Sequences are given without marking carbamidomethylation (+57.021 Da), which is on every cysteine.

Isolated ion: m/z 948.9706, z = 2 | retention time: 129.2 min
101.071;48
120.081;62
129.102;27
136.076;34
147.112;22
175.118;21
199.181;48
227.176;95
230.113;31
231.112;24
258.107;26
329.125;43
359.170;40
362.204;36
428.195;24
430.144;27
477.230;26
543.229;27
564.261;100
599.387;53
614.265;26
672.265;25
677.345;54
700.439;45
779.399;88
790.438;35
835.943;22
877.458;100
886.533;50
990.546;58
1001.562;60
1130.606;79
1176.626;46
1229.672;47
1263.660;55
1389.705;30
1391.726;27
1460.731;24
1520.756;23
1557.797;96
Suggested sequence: FTQEQSWLSLISDSQK, probability 0.99
Modified residues: none; Elemental formula: C84H129N21O29; Calculated monoisotopic mass: 1895.9265 Da; Organism: Mus musculus; Measured neutral mass: 1895.927 Da; Order not shown by the fragments: F1-Q3, S14-Q15
Annotation: 564.261 [y5], 877.458 [y8], 120.081 [imm(F)], 990.546 [y9], 1263.660 [y11], 677.345 [y6], 101.071 [imm(Q)], 1176.626 [y10], 359.170 [b3-H2O], 362.204 [y3], 790.438 [y7], 129.102 [y1-H2O], 1391.726 [y12], 477.230 [y4], 231.112 [b2-H2O], 1520.756 [y13], 147.112 [y1]
Probably mixed in: LLLPACVEDSVTPITLR/2 at m/z 949.03, with 175.118 [y1], 227.176 [b2], 599.387 [y5], 700.439 [y6], 886.533 [y8], 1001.562 [y9], 1130.606 [y10], 1229.672 [y11], 1389.705 [y12], 1460.731 [y13], 1557.797 [y14]

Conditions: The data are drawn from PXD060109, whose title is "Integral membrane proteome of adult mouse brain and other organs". Sample: Mus musculus. Recorded for this sample: genotype: wild type; material: intestine; extract: integral membrane fraction (carbonate-extracted); time: adult. The peptides come from proteins digested with trypsin.